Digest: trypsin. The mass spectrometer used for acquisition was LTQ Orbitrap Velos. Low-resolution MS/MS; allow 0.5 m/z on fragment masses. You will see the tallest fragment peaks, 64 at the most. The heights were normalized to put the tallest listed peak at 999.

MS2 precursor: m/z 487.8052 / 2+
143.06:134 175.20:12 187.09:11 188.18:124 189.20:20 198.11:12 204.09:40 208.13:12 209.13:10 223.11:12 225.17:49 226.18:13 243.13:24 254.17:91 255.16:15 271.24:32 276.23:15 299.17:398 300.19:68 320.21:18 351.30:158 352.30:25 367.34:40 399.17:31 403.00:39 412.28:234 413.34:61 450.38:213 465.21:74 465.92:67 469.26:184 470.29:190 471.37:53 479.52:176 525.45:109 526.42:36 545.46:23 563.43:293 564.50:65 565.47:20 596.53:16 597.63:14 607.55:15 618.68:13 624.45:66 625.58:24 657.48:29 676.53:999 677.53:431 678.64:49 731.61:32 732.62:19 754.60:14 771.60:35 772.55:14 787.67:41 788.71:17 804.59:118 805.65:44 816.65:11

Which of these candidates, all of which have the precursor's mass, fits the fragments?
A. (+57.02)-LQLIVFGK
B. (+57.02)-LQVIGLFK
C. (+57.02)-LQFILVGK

Candidate A. Looking at matched b and y ions, we get 13 for A, 4 for B and 7 for C.

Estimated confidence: 85%
Ions assigned: 204.09 is y2; 351.30 is y3; 450.38 is y4; 563.43 is y5; 676.53 is y6; 804.59 is y7; 403.00 is y7(2+); 299.17 is b2; 412.28 is b3; 525.45 is b4; 624.45 is b5; 771.60 is b6; 545.46 is y5-H2O; 143.06 is a1; 271.24 is a2; 352.30 is y3 isotope; 413.34 is b3 isotope; 526.42 is b4 isotope; 564.50 is y5 isotope; 625.58 is b5 isotope; 677.53 is y6 isotope; 772.55 is b6 isotope; 805.65 is y7 isotope